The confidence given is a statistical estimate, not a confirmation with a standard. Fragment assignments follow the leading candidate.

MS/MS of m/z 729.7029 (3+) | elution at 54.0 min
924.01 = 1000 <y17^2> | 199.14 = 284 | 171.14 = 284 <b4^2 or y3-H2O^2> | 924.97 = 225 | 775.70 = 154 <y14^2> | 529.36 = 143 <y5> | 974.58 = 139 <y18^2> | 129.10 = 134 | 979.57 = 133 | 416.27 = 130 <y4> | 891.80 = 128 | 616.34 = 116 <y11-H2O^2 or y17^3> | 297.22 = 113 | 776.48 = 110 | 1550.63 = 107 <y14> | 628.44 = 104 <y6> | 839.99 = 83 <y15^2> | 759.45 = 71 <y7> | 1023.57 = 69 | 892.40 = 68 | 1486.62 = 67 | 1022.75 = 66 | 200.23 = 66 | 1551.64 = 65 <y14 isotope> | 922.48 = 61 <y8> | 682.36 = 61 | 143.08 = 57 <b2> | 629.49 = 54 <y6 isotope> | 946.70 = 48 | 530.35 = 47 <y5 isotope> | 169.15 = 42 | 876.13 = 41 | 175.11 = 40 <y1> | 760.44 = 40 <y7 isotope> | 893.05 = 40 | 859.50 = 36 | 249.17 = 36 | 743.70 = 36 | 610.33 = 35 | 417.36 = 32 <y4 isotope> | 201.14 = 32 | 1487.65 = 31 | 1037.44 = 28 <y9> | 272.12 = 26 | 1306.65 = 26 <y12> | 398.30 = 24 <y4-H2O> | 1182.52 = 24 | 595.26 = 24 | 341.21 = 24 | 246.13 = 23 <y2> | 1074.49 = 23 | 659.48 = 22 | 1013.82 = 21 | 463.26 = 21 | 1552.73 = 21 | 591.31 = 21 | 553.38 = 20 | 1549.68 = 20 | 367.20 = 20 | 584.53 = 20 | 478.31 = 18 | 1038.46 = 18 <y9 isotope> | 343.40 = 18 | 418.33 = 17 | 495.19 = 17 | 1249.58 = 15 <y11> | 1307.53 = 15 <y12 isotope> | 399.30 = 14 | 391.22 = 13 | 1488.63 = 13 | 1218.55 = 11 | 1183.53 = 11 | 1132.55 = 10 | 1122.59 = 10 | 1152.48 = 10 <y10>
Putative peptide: AAPTPAKPM(+15.99)GPN(+0.98)DYMVIGLAR
Confidence: 0.95
Modified residues: oxidation on M9 and deamidation on N12
Monoisotopic mass: 2186.0864 Da
Bond coverage: 16 of 20
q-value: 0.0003
Stretches of unproven order: P5-A6, P8-M9, G18-L19

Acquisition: The proteins had been digested by trypsin. Tandem mass spectra were obtained on Orbitrap Fusion by means of HCD fragmentation. Expect fragment mass errors of up to 0.5 m/z.